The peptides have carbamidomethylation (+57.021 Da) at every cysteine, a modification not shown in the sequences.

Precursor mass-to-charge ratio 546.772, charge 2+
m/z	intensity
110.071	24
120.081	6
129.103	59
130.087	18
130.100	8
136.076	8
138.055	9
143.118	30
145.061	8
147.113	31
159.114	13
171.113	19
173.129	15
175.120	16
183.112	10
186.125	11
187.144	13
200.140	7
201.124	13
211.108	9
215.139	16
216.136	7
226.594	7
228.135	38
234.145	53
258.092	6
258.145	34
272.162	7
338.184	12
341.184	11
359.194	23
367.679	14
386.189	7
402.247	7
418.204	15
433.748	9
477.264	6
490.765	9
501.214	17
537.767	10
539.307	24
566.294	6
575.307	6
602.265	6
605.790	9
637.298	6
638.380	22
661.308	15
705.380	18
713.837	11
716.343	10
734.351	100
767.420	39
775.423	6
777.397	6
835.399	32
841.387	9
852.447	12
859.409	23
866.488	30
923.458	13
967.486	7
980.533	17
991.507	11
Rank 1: SGLTPCKDSK (almost certain)
Modifications: only the fixed ones; Molecular formula: C44H77N13O17S; Intensity explained: 44%; Cleavages seen: 7 of 9; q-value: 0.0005; Order taken from the database: S1-G2, K7-D8
Peak identities:
110.071	24	none
120.081	6	none
129.103	59	y1-H2O
130.087	18	y1-NH3
130.100	8	none
136.076	8	none
138.055	9	none
143.118	30	none
145.061	8	b2
147.113	31	y1
159.114	13	none
171.113	19	none
173.129	15	none
175.120	16	none
183.112	10	none
186.125	11	none
187.144	13	none
200.140	7	none
201.124	13	none
211.108	9	none
215.139	16	none
216.136	7	y2-H2O
226.594	7	none
228.135	38	none
234.145	53	y2
258.092	6	none
258.145	34	b3
272.162	7	internal GLT
338.184	12	none
341.184	11	b4-H2O
359.194	23	b4
367.679	14	y6++
386.189	7	internal PCK
402.247	7	none
418.204	15	y7++
433.748	9	none
477.264	6	y4
490.765	9	none
501.214	17	internal PCKD
537.767	10	precursor-H2O++
539.307	24	none
566.294	6	none
575.307	6	none
602.265	6	none
605.790	9	none
637.298	6	y5
638.380	22	none
661.308	15	none
705.380	18	none
713.837	11	none
716.343	10	y6-H2O
734.351	100	y6
767.420	39	none
775.423	6	none
777.397	6	none
835.399	32	y7
841.387	9	b8-H2O
852.447	12	none
859.409	23	none
866.488	30	none
923.458	13	none
967.486	7	none
980.533	17	none
991.507	11	none

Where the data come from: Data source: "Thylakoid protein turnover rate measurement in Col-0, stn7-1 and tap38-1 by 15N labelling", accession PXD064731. The sample analysed here came from Arabidopsis thaliana. Conditions of this sample: strain: Col-0; genotype: wild type; treatment: 15N metabolic labelling. Proteins were cut into peptides with trypsin. Data were collected with HCD fragmentation on Orbitrap Exploris 240.